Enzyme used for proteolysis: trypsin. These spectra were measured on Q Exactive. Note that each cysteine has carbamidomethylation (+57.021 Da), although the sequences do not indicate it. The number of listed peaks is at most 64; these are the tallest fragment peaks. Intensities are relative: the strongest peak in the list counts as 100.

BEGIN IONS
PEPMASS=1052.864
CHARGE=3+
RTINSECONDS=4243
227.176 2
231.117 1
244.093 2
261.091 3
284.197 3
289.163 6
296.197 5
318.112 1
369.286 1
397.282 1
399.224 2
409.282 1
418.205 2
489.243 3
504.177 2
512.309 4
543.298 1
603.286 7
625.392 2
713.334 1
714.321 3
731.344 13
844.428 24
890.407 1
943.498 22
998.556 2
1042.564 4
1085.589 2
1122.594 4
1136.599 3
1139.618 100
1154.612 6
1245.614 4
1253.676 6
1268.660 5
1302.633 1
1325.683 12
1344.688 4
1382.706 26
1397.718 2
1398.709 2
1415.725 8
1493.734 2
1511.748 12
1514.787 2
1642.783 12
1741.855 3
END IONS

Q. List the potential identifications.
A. IIGIDLGTTNSCVAVMEGGEPVVIQNAEGGR
Match confidence: 99%
Lower-ranked matches: none close

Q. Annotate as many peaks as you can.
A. 289.163 y3 | 418.205 y4 | 489.243 y5 | 603.286 y6 | 731.344 y7 | 844.428 y8 | 943.498 y9 | 1042.564 y10 | 1139.618 y11 | 1268.660 y12 | 1325.683 y13 | 1382.706 y14 | 1511.748 y15 | 1642.783 y16 | 1741.855 y17 | 227.176 b2 | 284.197 b3 | 397.282 b4 | 512.309 b5 | 625.392 b6 | 998.556 b10 | 1085.589 b11 | 1245.614 b12 | 1344.688 b13 | 1415.725 b14 | 1514.787 b15 | 713.334 y7-H2O | 714.321 y7-NH3 | 1122.594 y11-NH3 | 1493.734 y15-H2O | 1397.718 b14-H2O | 369.286 a4 | 231.117 int. VM | 244.093 int. EGG | 261.091 int. ME | 296.197 int. PVV | 318.112 int. MEG | 399.224 int. IGID | 409.282 int. PVVI